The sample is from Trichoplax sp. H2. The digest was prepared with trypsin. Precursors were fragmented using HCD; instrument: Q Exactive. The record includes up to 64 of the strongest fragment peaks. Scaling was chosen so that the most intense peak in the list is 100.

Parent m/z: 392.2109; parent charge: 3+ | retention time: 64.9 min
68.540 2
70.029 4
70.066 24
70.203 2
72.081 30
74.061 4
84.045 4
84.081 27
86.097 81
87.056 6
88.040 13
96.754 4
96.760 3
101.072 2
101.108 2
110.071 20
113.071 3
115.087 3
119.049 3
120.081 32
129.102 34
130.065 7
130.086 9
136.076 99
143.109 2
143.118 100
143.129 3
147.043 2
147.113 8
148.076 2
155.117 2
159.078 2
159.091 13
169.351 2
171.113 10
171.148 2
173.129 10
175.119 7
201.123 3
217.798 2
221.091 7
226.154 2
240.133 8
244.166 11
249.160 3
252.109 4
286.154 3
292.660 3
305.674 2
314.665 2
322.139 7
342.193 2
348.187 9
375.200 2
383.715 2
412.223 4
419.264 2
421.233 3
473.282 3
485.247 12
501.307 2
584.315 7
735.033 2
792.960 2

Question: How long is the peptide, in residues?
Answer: Length: 11 residues.

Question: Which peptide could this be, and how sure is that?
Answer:
1. GLYGTVVHNSK: 99%

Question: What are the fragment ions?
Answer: {"immonium V": 72.081, "y1++": 74.061, "immonium K-NH3": 84.081, "immonium L/I": 86.097, "immonium N": 87.056, "immonium K": 101.108, "immonium H": 110.071, "y1-H2O": 129.102, "y1-NH3": 130.086, "immonium Y": 136.076, "a2": 143.118, "y1": 147.113, "internal GT": 159.078, "b2": 171.113, "internal TV-CO": 173.129, "internal TV": 201.123, "internal YG": 221.091, "internal HN": 252.109, "y5++": 292.660, "internal YGT": 322.139, "y6++": 342.193, "y3": 348.187, "y7-H2O++": 383.715, "y8-H2O++": 412.223, "y8++": 421.233, "y4": 485.247, "y5": 584.315}